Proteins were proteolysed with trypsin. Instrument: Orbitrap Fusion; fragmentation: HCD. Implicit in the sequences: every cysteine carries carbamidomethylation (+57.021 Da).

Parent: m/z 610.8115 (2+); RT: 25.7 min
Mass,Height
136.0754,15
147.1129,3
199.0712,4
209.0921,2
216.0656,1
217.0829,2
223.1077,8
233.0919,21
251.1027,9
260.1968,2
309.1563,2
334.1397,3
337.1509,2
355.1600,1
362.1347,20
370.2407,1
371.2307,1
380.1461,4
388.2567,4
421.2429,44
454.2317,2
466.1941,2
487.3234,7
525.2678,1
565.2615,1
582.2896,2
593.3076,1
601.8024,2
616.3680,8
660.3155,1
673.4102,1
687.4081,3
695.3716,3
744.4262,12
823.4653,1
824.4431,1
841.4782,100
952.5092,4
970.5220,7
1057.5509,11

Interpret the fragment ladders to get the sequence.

With a charge of 2+, the precursor at m/z 610.8115 amounts to 1219.608 Da as a neutral molecule.

The y ions, taken from the C-terminus, build up from water plus a proton (19.018):
y1 147.1129: +128.0951 = K
y2 260.1968: +113.0839 = L/I
y3 388.2567: +128.0599 = Q
y4 487.3234: +99.0667 = V
y5 616.3680: +129.0446 = E
y6 687.4081: +71.0401 = A
y7 744.4262: +57.0181 = G
y8 841.4782: +97.0520 = P
y9 970.5220: +129.0438 = E
y10 1057.5509: +87.0289 = S
Step from the final y ion to the whole peptide (MH+): 163.06 = Y

b series, reading in from the N-terminus, initial value a proton (1.007):
b2 251.1027: +250.0954 = a gap consistent with S + Y
b3 380.1461: +129.0434 = E

The match is YSEPGAEVQLK (calculated mass 1219.608 Da). The mass differences alone cannot distinguish L from I.

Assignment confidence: 0.99
Ions assigned: 136.0754 -> imm. Y; 147.1129 -> y(1); 199.0712 -> int. SE-H2O; 217.0829 -> int. SE; 223.1077 -> a(2); 233.0919 -> b(2)-H2O; 251.1027 -> b(2); 260.1968 -> y(2); 355.1600 -> int. EPGA; 362.1347 -> b(3)-H2O; 371.2307 -> y(3)-NH3; 380.1461 -> b(3); 388.2567 -> y(3); 421.2429 -> y(8)++; 454.2317 -> int. PGAEV; 487.3234 -> y(4); 582.2896 -> int. PGAEVQ; 601.8024 -> precursor-H2O++; 616.3680 -> y(5); 687.4081 -> y(6); 744.4262 -> y(7); 823.4653 -> y(8)-H2O; 841.4782 -> y(8); 952.5092 -> y(9)-H2O; 970.5220 -> y(9); 1057.5509 -> y(10)